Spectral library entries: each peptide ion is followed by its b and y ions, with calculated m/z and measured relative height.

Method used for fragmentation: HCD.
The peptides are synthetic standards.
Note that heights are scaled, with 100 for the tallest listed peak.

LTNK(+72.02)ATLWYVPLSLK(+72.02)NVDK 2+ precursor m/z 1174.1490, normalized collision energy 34
147.1128	16	y1
215.1390	10	b2
262.1397	4	y2
329.1819	7	b3
475.2511	15	y4
529.2980	14	b4
600.3351	7	b5
675.3672	23	y5
680.3690	5	b11^2
701.3828	8	b6
788.4512	7	y6
814.4669	10	b7
875.4833	16	y7
1000.5462	7	b8
1085.6201	100	y9
1184.6885	25	y10
1347.7518	32	y11
1533.8312	26	y12
1646.9152	6	y13
1672.9309	8	b14
1747.9629	6	y14

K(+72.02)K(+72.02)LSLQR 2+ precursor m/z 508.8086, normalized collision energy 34
175.1190	16	y1
303.1775	6	y2
401.2395	21	b2
408.7505	1	y6^2
416.2616	6	y3
503.2936	38	y4
514.3235	9	b3
601.3555	1	b4
616.3777	100	y5
816.4938	36	y6

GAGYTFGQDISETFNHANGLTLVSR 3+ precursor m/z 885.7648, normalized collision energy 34
129.0659	10	b2
175.1190	22	y1
186.0873	22	b3
262.1510	19	y2
349.1506	6	b4
361.2194	11	y3
450.1983	9	b5
474.3035	7	y4
575.3511	13	y5
597.2667	4	b6
688.4352	6	y6
745.4567	100	y7

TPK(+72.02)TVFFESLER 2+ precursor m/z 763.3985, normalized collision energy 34
175.1190	24	y1
199.1077	8	b2
304.1616	4	y2
399.2238	27	b3
417.2456	1	y3
500.2715	10	b4
504.2776	16	y4
599.3399	2	b5
633.3203	11	y5
712.8746	25	y11^2
780.3887	29	y6
927.4570	80	y7
1026.5255	55	y8
1109.5514	5	b9
1127.5731	100	y9
1327.6892	38	y10
1424.7421	2	y11

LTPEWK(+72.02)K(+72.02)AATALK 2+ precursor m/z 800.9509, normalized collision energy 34
147.1128	39	y1
215.1390	23	b2
260.1969	29	y2
331.2340	21	y3
432.2816	29	y4
441.2344	2	b4
487.7977	4	y8^2
503.3188	27	y5
574.3559	53	y6
580.8373	22	y9^2
585.3137	6	b9^2
645.3586	3	y10^2
693.8850	100	y11^2
744.4089	8	y12^2
774.4720	90	y7
827.4298	2	b6
974.5881	62	y8
1027.5459	2	b7
1160.6674	78	y9
1289.7100	30	y10
1386.7627	44	y11

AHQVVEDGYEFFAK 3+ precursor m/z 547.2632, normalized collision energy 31
147.1128	32	y1
183.1128	7	y3^2
209.1033	41	b2
218.1499	24	y2
218.6188	4	b4^2
337.1619	27	b3
365.2183	14	y3
402.7000	4	y6^2
436.2303	100	b4
512.2867	40	y4
535.2987	37	b5
638.2856	5	b11^2
641.3293	43	y5
664.3413	24	b6
747.3384	3	b13^2
804.3926	16	y6
836.3897	5	b8
861.4141	8	y7
976.4411	16	y8
1105.4836	1	y9

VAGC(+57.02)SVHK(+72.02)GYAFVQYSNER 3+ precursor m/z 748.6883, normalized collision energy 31
171.1128	49	b2
175.1190	19	y1
228.1343	18	b3
253.1219	1	y4^2
304.1616	7	y2
334.6536	1	y5^2
398.6828	2	y6^2
418.2045	9	y3
448.2170	3	y7^2
456.2238	1	b8^2
484.7346	1	b9^2
505.2365	45	y4
557.2698	2	y9^2
566.2662	1	b10^2
601.7848	1	b11^2
667.3122	1	y11^2
668.2998	78	y5
767.3702	2	y12^2
796.3584	100	y6
835.8997	10	y13^2
885.4339	2	y14^2
895.4268	50	y7
911.4404	1	b8
913.9302	2	b16^2
928.9500	2	y15^2
968.4619	11	b9
1037.4760	3	y17^2
1042.4952	25	y8
1113.5323	16	y9
1131.5251	5	b10
1276.5957	3	y10
1333.6172	17	y11
1349.6307	1	b12
1533.7333	7	y12
1670.7921	2	y13

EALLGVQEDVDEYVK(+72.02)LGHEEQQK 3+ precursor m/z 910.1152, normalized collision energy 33
147.1128	18	y1
201.0870	100	b2
314.1711	83	b3
427.2551	27	b4
532.2725	26	y4
661.3151	19	y5
855.3955	71	y7
968.4796	41	y8
1073.5004	26	y17^2
1151.5453	26	y19^2
1168.5957	42	y9
1169.5685	43	b11
1264.6294	20	y21^2
1674.7970	25	y13
1760.8589	61	b15

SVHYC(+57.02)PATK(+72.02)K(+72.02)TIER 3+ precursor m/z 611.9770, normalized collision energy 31
175.1190	70	y1
304.1616	29	y2
324.1666	32	b3
359.7083	3	y5^2
372.6603	3	b6^2
417.2456	29	y3
458.7027	32	b8^2
459.7664	5	y6^2
487.2299	11	b4
518.2933	91	y4
718.4094	100	y5
873.9458	2	y13^2
918.5255	15	y6
1090.6102	4	y8

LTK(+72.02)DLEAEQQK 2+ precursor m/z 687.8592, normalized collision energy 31
147.1128	69	y1
215.1390	35	b2
275.1714	10	y2
403.2299	25	y3
415.2551	19	b3
486.7478	1	b8^2
530.2820	38	b4
532.2725	25	y4
550.7772	1	b9^2
580.7933	13	y9^2
603.3097	63	y5
631.3171	20	y10^2
732.3522	57	y6
772.4087	5	b6
843.4458	6	b7
845.4363	66	y7
960.4633	100	y8
972.4884	3	b8
1160.5793	51	y9
1261.6271	7	y10

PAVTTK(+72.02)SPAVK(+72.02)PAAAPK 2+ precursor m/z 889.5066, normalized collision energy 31
147.1128	10	y1
169.0972	100	b2
244.1656	64	y2
268.1656	71	b3
315.2027	27	y3
369.2133	48	b4
386.2398	7	y4
427.7345	2	b8^2
470.2609	18	b5
554.3297	77	y6
554.8217	3	y11^2
654.8797	1	y12^2
661.3718	21	b12^2
670.3770	13	b6
696.8903	1	b13^2
705.4036	2	y13^2
754.4457	28	y7
757.4091	25	b7
805.4616	2	y15^2
816.4538	1	b16^2
853.5142	8	y8
854.4618	3	b8
924.5513	3	y9
925.4989	10	b9
1021.6041	90	y10
1024.5674	12	b10
1108.6361	80	y11
1224.6835	5	b11
1308.7522	29	y12
1409.7998	18	y13
1463.8104	1	b14
1510.8475	24	y14
1534.8475	5	b15
1609.9159	1	y15